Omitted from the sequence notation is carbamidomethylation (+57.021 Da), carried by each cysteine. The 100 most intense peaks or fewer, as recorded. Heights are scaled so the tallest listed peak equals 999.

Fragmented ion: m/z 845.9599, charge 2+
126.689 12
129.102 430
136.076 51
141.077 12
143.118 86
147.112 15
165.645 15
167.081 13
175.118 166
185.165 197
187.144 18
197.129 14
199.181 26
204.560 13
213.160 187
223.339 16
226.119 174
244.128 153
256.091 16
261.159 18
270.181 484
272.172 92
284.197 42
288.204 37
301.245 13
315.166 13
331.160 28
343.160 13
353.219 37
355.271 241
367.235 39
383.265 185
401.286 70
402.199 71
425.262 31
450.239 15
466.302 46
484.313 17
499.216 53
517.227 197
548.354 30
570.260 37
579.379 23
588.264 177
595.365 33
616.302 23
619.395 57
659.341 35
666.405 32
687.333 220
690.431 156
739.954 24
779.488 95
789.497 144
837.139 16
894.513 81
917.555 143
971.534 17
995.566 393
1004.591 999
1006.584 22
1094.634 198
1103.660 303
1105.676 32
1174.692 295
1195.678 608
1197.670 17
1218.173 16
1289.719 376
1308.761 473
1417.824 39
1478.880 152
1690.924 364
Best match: ASDKDAVSQVAAFLLR
ID confidence: 99%
Mods: none
Elemental formula: C74H123N21O24
Organism: Nitrososphaera viennensis
Measured neutral mass: 1689.905 Da
Fragment matches:
  175.118 y1
  256.091 b3-18
  288.204 y2
  315.166 int KDA
  331.160 int SDK
  401.286 y3
  402.199 b4
  499.216 b5-18
  517.227 b5
  548.354 y4
  570.260 b6-18
  588.264 b6
  619.395 y5
  659.341 a7
  687.333 b7
  690.431 y6
  789.497 y7
  917.555 y8
  1004.591 y9
  1103.660 y10
  1174.692 y11
  1289.719 y12
  1417.824 y13
  1690.924 precursor

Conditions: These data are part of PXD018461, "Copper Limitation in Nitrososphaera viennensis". The analysed material came from Nitrososphaera viennensis EN76. Recorded for this sample: strain: EN76; material: cells; treatment: copper limitation (TETA chelator); time: 13 days; extract: TRIzol protein extract. Protease for the digest: trypsin. The measurements were made on Q Exactive Plus. The peak lists were processed by MaxQuant, which moves fragments of known charge to their 1+ m/z.